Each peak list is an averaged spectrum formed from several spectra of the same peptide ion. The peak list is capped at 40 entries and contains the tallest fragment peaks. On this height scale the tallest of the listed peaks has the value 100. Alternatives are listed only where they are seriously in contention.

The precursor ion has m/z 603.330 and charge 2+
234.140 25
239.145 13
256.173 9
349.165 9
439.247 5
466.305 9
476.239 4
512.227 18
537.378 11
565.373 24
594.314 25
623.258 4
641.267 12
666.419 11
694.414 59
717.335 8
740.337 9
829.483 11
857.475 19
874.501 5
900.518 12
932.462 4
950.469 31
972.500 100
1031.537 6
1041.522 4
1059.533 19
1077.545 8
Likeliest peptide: VRPLVEYDSK - 99%
PTMs: none | Elemental formula: C54H88N14O17 | Explained intensity: 94% | Cleavages seen: 7 of 9
Explained peaks: 234.140: y2 +SK | 349.165: y3 +D | 512.227: y4 +Y | 641.267: y5 +E | 740.337: y6 +V | 950.469: y8 +PL | 256.173: b2 +VR | 466.305: b4 +PL | 565.373: b5 +V | 694.414: b6 +E | 857.475: b7 +Y | 972.500: b8 +D | 1059.533: b9 +S | 623.258: y5-H2O | 932.462: y8-H2O | 239.145: b2-NH3 | 1041.522: b9-H2O | 537.378: a5 | 666.419: a6 | 829.483: a7 | 1031.537: a9 | 594.314: p-H2O^2 | 439.247: PLVE internal | 717.335: PLVEYD internal

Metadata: The sample originates from Zea mays. Tandem mass spectra were obtained by CID.